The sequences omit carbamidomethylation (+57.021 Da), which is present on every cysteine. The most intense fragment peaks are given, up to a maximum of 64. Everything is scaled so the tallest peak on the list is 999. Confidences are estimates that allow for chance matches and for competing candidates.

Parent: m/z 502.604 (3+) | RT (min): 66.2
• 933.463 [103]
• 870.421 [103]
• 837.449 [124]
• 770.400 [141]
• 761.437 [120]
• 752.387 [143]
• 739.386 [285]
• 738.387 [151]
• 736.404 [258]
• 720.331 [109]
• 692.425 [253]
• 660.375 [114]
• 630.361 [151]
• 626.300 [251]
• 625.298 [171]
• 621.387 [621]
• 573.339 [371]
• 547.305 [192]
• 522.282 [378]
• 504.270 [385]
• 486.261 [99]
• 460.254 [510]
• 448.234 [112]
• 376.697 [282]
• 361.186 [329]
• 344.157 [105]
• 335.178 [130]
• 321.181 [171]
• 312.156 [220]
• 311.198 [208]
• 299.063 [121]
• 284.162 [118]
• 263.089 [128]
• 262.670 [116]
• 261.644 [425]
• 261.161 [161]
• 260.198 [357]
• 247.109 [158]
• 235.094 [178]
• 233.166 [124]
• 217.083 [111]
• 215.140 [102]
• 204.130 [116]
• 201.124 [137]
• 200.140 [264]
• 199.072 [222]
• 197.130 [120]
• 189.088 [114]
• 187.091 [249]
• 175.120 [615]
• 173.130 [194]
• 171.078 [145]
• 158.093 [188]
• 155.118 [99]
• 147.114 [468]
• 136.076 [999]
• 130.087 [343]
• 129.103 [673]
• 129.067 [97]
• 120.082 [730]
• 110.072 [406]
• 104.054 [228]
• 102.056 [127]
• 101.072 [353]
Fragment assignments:
ion	m/z
y1 +R	175.120
y3 +GE	361.186
y4 +V	460.254
y5 +L	573.339
y6 +Y	736.404
y7 +T	837.449
b3^2+ +RLH	204.130
b4 +D	522.282
b4^2+	261.644
b5^2+ +F	335.178
b6 +T	770.400
b7 +Y	933.463
y1-NH3	158.093
y3-NH3	344.157
b4-H2O	504.270
b6-H2O	752.387
b6-H2O^2+	376.697
immonium E	102.056
immonium H	110.072
immonium F	120.082
immonium Y	136.076
Best hit: RLHDFTYLVGER, secure, 99%
Modified residues: none
Formula: C68H104N20O19
From protein: Cam1-1p (CAM1-1, A0A1D8PNN8)
Taxon: Candida albicans
Measured neutral mass: 1504.790 Da
Stretches of unproven order: R1-H3, G10-E11

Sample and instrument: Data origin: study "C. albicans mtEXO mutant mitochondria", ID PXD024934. Taxonomy: Candida albicans. The proteins were cleaved with trypsin. The spectra come from LTQ Orbitrap Elite, and fragmentation was by HCD.